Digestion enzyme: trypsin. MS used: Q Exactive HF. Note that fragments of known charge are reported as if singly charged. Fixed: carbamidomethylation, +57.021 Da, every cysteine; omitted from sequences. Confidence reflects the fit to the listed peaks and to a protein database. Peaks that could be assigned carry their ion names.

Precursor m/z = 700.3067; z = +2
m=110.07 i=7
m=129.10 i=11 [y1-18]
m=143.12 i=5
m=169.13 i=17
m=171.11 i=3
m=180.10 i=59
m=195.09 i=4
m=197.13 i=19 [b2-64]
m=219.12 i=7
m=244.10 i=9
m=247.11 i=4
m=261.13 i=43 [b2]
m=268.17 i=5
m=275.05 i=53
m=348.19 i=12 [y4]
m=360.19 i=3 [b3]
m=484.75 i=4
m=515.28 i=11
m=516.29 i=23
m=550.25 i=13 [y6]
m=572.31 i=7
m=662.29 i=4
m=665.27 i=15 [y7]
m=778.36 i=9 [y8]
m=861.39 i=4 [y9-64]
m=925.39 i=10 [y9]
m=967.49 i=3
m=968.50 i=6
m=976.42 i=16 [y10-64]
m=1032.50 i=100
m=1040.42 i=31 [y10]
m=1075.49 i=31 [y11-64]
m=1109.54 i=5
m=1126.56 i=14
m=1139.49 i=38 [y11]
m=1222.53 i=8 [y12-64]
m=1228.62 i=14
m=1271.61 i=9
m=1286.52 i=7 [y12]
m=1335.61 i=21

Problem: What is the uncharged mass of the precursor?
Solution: 1398.599 Da, i.e. (m/z − 1.00728) × 2.

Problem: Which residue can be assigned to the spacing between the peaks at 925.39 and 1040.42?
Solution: Delta = 115.03; match: aspartate (D) (residue mass 115.03).

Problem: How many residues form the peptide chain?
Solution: Peptide length = 13 residues.

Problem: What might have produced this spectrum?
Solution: {"IM[Oxidation]VDM[Oxidation]LDSDGSGK": "99%"}

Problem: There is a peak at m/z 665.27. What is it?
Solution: Ion y7 is the peak at m/z 665.27: the last 7 residues (DSDGSGK), charge 1+.

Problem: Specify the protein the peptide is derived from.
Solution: Calpain-2 catalytic subunit (CAPN2, P17655), residues 579 to 591.

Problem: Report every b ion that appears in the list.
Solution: b2 and b3.